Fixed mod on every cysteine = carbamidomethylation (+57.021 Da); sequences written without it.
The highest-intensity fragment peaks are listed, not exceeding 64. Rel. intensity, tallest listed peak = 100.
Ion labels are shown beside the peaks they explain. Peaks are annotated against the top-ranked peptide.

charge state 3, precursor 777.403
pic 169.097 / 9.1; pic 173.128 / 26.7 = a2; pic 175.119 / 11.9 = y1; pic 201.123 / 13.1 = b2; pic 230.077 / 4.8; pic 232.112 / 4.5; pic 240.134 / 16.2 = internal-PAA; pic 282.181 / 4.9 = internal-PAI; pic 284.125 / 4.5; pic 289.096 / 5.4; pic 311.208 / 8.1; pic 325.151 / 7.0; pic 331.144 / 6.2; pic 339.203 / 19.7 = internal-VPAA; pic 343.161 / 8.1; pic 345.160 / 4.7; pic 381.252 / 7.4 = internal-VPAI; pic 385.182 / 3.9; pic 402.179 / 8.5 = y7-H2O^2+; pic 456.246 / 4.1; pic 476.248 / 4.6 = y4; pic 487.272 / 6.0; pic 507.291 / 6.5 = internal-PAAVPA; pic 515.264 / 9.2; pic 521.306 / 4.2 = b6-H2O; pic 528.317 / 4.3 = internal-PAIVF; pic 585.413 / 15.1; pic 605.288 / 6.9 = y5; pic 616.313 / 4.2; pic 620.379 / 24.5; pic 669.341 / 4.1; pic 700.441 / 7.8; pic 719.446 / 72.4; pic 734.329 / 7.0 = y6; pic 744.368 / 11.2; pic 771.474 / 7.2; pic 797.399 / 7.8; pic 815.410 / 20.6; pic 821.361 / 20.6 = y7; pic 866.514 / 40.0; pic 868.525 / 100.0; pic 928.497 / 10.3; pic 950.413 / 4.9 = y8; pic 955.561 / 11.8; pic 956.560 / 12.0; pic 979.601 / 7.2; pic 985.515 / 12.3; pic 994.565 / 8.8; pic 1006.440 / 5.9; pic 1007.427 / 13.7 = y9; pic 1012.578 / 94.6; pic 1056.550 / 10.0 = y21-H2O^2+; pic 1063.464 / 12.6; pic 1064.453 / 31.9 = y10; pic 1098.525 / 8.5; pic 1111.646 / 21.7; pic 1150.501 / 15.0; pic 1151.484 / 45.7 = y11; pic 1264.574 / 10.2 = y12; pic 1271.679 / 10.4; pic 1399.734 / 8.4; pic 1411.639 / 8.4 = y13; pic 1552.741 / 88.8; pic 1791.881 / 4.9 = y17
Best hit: TVPAAVPAIVFLSGGQ(deam)SEEEATR
Confidence in the match: 99%
PTMs: deamidation on Q16; Molecular formula: C102H164N26O36; Explained intensity: 29%; Backbone bonds with an ion: 13 of 22; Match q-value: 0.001; Precursor neutral mass: 2329.187 Da

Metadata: The biological source of the sample is Arabidopsis thaliana. Conditions of this sample: strain: Col-0; material: root; treatment: biotin 150 µM, 1 h; extract: streptavidin pull-down of biotinylated proteins. Enzyme used for proteolysis: trypsin. Measurements were performed with Q Exactive HF as the instrument. Multiply charged fragments may be listed at their singly charged m/z, since the data were charge-deconvoluted.